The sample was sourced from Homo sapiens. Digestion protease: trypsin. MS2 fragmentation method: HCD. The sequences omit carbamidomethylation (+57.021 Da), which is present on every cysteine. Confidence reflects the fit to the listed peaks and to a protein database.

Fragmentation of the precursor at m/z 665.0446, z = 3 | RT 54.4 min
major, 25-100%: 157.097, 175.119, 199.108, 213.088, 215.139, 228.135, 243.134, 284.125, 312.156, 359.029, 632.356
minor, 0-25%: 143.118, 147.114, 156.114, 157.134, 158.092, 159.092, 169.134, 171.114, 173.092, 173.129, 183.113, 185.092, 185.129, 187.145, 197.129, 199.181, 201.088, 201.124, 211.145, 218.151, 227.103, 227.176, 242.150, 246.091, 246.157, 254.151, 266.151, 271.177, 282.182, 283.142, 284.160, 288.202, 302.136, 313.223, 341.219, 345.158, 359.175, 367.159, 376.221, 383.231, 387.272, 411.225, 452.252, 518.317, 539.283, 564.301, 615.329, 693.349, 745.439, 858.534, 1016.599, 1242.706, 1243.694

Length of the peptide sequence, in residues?
Peptide length = 19 residues.

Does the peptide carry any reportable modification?
No reportable modification.

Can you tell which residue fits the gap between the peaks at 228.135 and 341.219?
The residue mass of leucine or isoleucine (L/I) is 113.084, which matches the gap of 113.084.

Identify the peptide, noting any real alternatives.
VGALPDVVPEGTLLNMVLR, probability 99%

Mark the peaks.
157.097 (b(2)), 158.092 (y(1)-NH3), 175.119 (y(1)), 228.135 (b(3)), 242.150 (GAL internal), 271.177 (y(2)-NH3), 282.182 (ALP internal), 284.125 (PEG internal), 288.202 (y(2)), 312.156 (PDV internal), 313.223 (a(4)), 341.219 (b(4)), 345.158 (NMV internal), 359.175 (LNM internal), 387.272 (y(3)), 411.225 (PDVV internal), 518.317 (y(4)), 615.329 (y(5)-NH3), 632.356 (y(5)), 745.439 (y(6)), 858.534 (y(7)), 1016.599 (y(9))

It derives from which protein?
Rap guanine nucleotide exchange factor 3 (RAPGEF3, O95398), residues 28 to 46.